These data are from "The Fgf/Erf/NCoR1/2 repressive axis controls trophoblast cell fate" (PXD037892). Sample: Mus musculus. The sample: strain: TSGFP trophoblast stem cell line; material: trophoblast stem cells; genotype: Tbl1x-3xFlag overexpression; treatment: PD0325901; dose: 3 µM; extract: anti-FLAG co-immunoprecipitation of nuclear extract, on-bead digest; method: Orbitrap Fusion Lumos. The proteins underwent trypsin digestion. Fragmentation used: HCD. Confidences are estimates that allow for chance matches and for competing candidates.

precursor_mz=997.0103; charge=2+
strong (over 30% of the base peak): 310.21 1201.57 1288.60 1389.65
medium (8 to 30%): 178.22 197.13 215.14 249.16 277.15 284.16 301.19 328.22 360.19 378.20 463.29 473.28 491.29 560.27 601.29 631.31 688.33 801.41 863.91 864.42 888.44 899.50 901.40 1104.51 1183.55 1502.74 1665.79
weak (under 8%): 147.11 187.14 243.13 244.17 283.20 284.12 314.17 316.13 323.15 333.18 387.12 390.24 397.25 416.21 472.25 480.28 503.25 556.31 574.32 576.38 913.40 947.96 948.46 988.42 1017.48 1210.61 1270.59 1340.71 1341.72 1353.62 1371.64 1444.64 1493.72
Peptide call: LTLYLTSPSESLGAGSDGPK [99%]
Molecular formula: C87H141N21O32
Monoisotopic mass: 1992.0052 Da
Intensity explained: 80%
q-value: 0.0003
Protein's organism: Mus musculus
Neutral mass: 1992.006 Da
Ions assigned: 1201.57 [y_13]; 1389.65 [y_15]; 1288.60 [y_14]; 310.21 [b_3-H2O]; 688.33 [y_8]; 277.15 [int. LY]; 560.27 [y_6]; 1502.74 [y_16]; 378.20 [int. TLY]; 301.19 [y_3]; 888.44 [y_10]; 360.19 [int. TLY-H2O]; 197.13 [b_2-H2O]; 215.14 [b_2]; 491.29 [b_4]; 463.29 [a_4]; 249.16 [int. LY-CO]; 473.28 [b_4-H2O]; 328.22 [b_3]; 801.41 [y_9]; 1104.51 [y_12]; 631.31 [y_7]; 1183.55 [y_13-H2O]; 601.29 [y_13^2]; 284.16 [y_3-NH3]; 1665.79 [y_17]; 1371.64 [y_15-H2O]; 1270.59 [y_14-H2O]; 1017.48 [y_11]; 416.21 [y_4]; 503.25 [y_5]; 390.24 [int. LYL]; 187.14 [a_2]; 147.11 [y_1]; 244.17 [y_2]